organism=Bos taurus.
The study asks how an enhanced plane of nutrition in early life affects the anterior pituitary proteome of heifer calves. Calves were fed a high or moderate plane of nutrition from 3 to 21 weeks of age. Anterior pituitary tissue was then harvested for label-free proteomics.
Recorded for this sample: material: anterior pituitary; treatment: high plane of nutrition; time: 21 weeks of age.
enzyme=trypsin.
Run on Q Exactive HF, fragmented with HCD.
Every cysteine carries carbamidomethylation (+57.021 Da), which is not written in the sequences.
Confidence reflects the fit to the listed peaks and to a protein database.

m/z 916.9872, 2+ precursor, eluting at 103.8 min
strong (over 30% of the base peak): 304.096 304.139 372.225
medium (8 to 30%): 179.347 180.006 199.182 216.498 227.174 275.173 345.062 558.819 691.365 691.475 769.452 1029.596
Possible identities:
* LLEGMEMIFGQVIPGAK: high, 90%
Modifications: none
Elemental formula: C83H137N19O23S2
Matched intensity: 52%
Cleavages seen: 5 of 16
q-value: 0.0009
Observed mass: 1831.960 Da
Peak annotations: 372.225 = y4+; 769.452 = y8+; 199.182 = a2+; 1029.596 = y10+; 227.174 = b2+; 275.173 = y3+